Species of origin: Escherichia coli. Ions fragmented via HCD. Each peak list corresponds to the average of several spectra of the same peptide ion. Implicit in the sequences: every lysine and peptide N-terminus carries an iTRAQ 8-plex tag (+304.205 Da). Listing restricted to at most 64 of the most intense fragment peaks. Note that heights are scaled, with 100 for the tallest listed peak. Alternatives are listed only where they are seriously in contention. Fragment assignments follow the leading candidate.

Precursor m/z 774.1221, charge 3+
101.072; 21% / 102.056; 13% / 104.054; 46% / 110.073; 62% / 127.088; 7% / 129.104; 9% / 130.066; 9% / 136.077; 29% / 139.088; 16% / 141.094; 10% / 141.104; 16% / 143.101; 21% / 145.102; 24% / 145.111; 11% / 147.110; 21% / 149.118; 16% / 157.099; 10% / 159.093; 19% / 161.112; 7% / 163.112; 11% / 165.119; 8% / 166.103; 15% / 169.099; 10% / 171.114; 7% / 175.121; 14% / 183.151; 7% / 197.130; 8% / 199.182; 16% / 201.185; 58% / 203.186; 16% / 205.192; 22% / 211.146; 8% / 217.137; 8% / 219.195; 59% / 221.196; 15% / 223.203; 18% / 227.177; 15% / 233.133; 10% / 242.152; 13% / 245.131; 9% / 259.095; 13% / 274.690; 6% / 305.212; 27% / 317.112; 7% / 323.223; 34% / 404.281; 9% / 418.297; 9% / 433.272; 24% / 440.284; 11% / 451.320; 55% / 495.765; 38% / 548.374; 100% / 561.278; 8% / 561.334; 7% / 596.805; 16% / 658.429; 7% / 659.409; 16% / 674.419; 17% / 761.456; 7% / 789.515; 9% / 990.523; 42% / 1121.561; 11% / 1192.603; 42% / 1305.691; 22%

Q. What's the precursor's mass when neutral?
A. By the relation M = (m/z − 1.00728) × 3, M is 2319.344 Da.

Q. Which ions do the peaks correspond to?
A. 101.072 immonium Q; 104.054 immonium M; 274.690 y2^2+; 305.212 intact tag; 317.112 int SND; 433.272 b1; 451.320 y1; 548.374 y2; 561.334 b2; 658.429 y3-H2O; 659.409 y3-NH3; 674.419 b3; 761.456 b4; 789.515 y4; 990.523 b6; 1121.561 b7; 1192.603 b8; 1305.691 b9

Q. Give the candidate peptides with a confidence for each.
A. QQLSNDMALILLQPK
Assignment confidence: confident